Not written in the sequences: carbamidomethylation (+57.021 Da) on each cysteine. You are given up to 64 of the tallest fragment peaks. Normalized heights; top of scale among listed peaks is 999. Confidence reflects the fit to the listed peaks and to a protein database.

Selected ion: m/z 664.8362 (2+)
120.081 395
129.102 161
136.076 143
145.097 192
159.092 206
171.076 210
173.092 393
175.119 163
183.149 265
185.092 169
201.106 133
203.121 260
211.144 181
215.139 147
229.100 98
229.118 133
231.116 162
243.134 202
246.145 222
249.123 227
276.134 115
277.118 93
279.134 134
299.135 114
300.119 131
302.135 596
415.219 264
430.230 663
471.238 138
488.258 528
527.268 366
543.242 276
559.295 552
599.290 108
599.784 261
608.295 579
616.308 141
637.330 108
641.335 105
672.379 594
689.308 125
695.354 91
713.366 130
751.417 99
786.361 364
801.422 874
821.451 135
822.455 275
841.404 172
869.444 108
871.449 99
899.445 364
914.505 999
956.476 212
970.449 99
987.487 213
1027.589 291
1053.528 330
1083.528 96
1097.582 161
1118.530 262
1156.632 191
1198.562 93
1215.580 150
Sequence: LPMNKEWPSNL
Match probability: 0.99
Molecular formula: C60H93N15O17S | Share of listed intensity explained: 31% | Protein's organism: Homo sapiens | Specificity: one end was not made by the enzyme | Residues whose order the peaks leave open: N4-E6, P8-S9
Matched peaks: 430.230 [y4], 608.295 [y10 2+], 786.361 [PMNKEW internal], 899.445 [b7], 183.149 [a2], 1118.530 [y9], 599.784 [y10-NH3 2+], 246.145 [y2], 987.487 [y8], 159.092 [Imm-W], 211.144 [b2], 1215.580 [y10], 616.308 [y5], 471.238 [PMNK internal], 229.118 [y2-NH3], 713.366 [b6], 299.135 [PSN internal], 599.290 [b10 2+], 871.449 [a7], 1083.528 [b9], 1198.562 [y10-NH3], 695.354 [b6-H2O]

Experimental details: Material from Homo sapiens was analysed. The digest was prepared with trypsin. MS instrument: Orbitrap Fusion Lumos | fragmentation: HCD.